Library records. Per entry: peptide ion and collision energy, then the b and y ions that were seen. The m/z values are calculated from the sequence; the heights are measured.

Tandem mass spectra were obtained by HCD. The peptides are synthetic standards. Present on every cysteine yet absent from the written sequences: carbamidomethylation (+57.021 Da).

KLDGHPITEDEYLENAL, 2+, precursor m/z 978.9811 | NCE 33
{132.1019, 0.10} <y(1)>;
{203.1390, 0.20} <y(2)>;
{242.1863, 0.02} <b(2)>;
{317.1819, 0.13} <y(3)>;
{357.2133, 0.12} <b(3)>;
{414.2347, 0.07} <b(4)>;
{431.7427, 0.02} <b(8) 2+>;
{446.2245, 0.04} <y(4)>;
{496.2640, 0.07} <b(9) 2+>;
{551.2936, 1.00} <b(5)>;
{553.7775, 0.33} <b(10) 2+>;
{559.3086, 0.01} <y(5)>;
{618.2988, 0.72} <b(11) 2+>;
{648.3464, 0.08} <b(6)>;
{699.8304, 0.65} <b(12) 2+>;
{756.3724, 0.30} <b(13) 2+>;
{761.4304, 0.31} <b(7)>;
{820.8937, 0.18} <b(14) 2+>;
{862.4781, 0.09} <b(8)>;
{877.9152, 0.06} <b(15) 2+>;
{913.4338, 0.09} <b(16) 2+>;
{991.5208, 0.11} <b(9)>;
{1106.5476, 0.16} <b(10)>;
{1235.5902, 0.28} <b(11)>;
{1398.6536, 0.19} <b(12)>;
{1511.7377, 0.04} <b(13)>

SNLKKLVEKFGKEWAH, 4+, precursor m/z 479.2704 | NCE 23
{156.0768, 0.56} <y(1)>;
{202.0822, 0.36} <b(2)>;
{227.1139, 0.06} <y(2)>;
{271.6215, 0.03} <y(4) 2+>;
{286.1818, 0.04} <b(5) 2+>;
{315.1663, 0.07} <b(3)>;
{335.6690, 0.04} <y(5) 2+>;
{342.7238, 0.13} <b(6) 2+>;
{364.1797, 0.02} <y(6) 2+>;
{392.2580, 0.08} <b(7) 2+>;
{410.8804, 0.12} <y(10) 3+>;
{413.1932, 0.12} <y(3)>;
{437.7140, 0.10} <y(7) 2+>;
{448.5751, 0.30} <y(11) 3+>;
{456.7793, 0.03} <b(8) 2+>;
{458.2819, 0.47} <b(12) 3+>;
{491.2734, 0.14} <y(12) 3+>;
{501.2961, 0.23} <b(13) 3+>;
{501.7614, 0.13} <y(8) 2+>;
{520.8268, 0.09} <b(9) 2+>;
{533.9717, 0.44} <y(13) 3+>;
{542.2358, 0.13} <y(4)>;
{563.3225, 0.05} <b(14) 3+>;
{566.2827, 0.38} <y(9) 2+>;
{571.3562, 0.14} <b(5)>;
{571.6664, 1.00} <y(14) 3+>;
{587.0016, 0.50} <b(15) 3+>;
{609.6807, 0.18} <y(15) 3+>;
{615.8170, 0.32} <y(10) 2+>;
{622.8717, 0.04} <b(11) 2+>;
{672.3589, 0.23} <y(11) 2+>;
{684.4403, 0.04} <b(6)>;
{686.9192, 0.09} <b(12) 2+>;
{727.3522, 0.04} <y(6)>;
{736.4064, 0.08} <y(12) 2+>;
{874.4206, 0.03} <y(7)>

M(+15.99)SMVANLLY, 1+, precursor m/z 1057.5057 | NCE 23
{235.0747, 0.03} <b(2)>;
{295.1652, 0.01} <y(2)>;
{366.1152, 0.08} <b(3)>;
{408.2493, 0.01} <y(3)>;
{465.1836, 0.19} <b(4)>;
{522.2922, 0.02} <y(4)>;
{536.2207, 0.16} <b(5)>;
{593.3293, 0.07} <y(5)>;
{650.2637, 0.19} <b(6)>;
{692.3978, 0.04} <y(6)>;
{763.3477, 1.00} <b(7)>;
{823.4382, 0.03} <y(7)>;
{876.4318, 0.70} <b(8)>

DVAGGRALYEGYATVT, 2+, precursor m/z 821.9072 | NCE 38
{120.0655, 0.05} <y(1)>;
{215.1026, 0.37} <b(2)>;
{219.1339, 0.18} <y(2)>;
{286.1397, 0.08} <b(3)>;
{320.1816, 0.01} <y(3)>;
{343.1612, 0.02} <b(4)>;
{516.7591, 0.01} <b(10) 2+>;
{545.2698, 0.04} <b(11) 2+>;
{556.2838, 0.13} <b(6)>;
{627.3209, 0.08} <b(7)>;
{712.8439, 0.01} <b(14) 2+>;
{740.4050, 0.24} <b(8)>;
{903.4683, 0.22} <b(9)>;
{1032.5109, 0.33} <b(10)>;
{1089.5323, 1.00} <b(11)>;
{1252.5957, 0.16} <b(12)>;
{1323.6328, 0.06} <b(13)>;
{1424.6804, 0.02} <b(14)>

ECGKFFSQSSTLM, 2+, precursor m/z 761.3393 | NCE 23
{150.0583, 0.29} <y(1)>;
{263.1424, 1.00} <y(2)>;
{290.0805, 0.24} <b(2)>;
{347.1020, 0.03} <b(3)>;
{364.1901, 0.16} <y(3)>;
{451.2221, 0.12} <y(4)>;
{475.1969, 0.09} <b(4)>;
{492.7158, 0.07} <b(8) 2+>;
{536.2318, 0.16} <b(9) 2+>;
{538.2542, 0.13} <y(5)>;
{622.2654, 0.16} <b(5)>;
{630.2717, 0.27} <b(11) 2+>;
{666.3127, 0.09} <y(6)>;
{686.8137, 0.16} <b(12) 2+>;
{696.8179, 0.04} <y(12) 2+>;
{753.3447, 0.20} <y(7)>;
{769.3338, 0.41} <b(6)>;
{856.3658, 0.11} <b(7)>;
{900.4131, 0.05} <y(8)>;
{984.4244, 0.28} <b(8)>;
{1047.4816, 0.04} <y(9)>;
{1071.4564, 0.17} <b(9)>;
{1158.4884, 0.22} <b(10)>;
{1175.5765, 0.02} <y(10)>;
{1232.5980, 0.18} <y(11)>;
{1259.5361, 0.44} <b(11)>;
{1372.6201, 0.05} <b(12)>

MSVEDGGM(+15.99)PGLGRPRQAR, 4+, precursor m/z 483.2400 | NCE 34
{175.1190, 0.44} <y(1)>;
{219.0798, 0.32} <b(2)>;
{369.8880, 0.25} <y(10) 3+>;
{456.9141, 0.62} <y(13) 3+>;
{495.2564, 0.39} <y(14) 3+>;
{538.2706, 0.72} <y(15) 3+>;
{554.3283, 1.00} <y(10) 2+>;
{571.2934, 0.27} <y(16) 3+>;
{600.3041, 0.38} <y(17) 3+>;
{684.8675, 0.26} <y(13) 2+>;
{742.3810, 0.39} <y(14) 2+>;
{806.9023, 0.30} <y(15) 2+>